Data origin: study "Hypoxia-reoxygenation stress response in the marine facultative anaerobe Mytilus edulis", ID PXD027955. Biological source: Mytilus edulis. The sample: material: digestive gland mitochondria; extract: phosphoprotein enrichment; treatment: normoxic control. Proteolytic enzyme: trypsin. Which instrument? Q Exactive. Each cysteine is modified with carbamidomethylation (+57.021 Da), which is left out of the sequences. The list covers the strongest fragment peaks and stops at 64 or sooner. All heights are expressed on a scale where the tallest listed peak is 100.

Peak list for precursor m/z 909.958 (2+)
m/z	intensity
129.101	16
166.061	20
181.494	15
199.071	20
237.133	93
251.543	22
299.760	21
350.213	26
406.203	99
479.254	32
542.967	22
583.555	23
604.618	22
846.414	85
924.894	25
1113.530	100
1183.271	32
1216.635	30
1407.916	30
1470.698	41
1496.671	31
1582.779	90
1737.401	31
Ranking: {"VHLENLGAHDIVDGSSR": "probable"}
Chemical formula: C76H123N25O27
Monoisotopic mass: 1817.9020 Da
Explained intensity: 52%
Bond coverage: 6 of 16
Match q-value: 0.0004
From protein: Spectrin beta chain (MEDL_33066, A0A8S3SNE2)
Location: 122-138
Peaks accounted for:
129.101	16	?
166.061	20	?
181.494	15	?
199.071	20	?
237.133	93	b2
251.543	22	?
299.760	21	?
350.213	26	b3
406.203	99	y4
479.254	32	b4
542.967	22	?
583.555	23	?
604.618	22	?
846.414	85	?
924.894	25	?
1113.530	100	y11
1183.271	32	?
1216.635	30	?
1407.916	30	?
1470.698	41	b14
1496.671	31	?
1582.779	90	y15
1737.401	31	?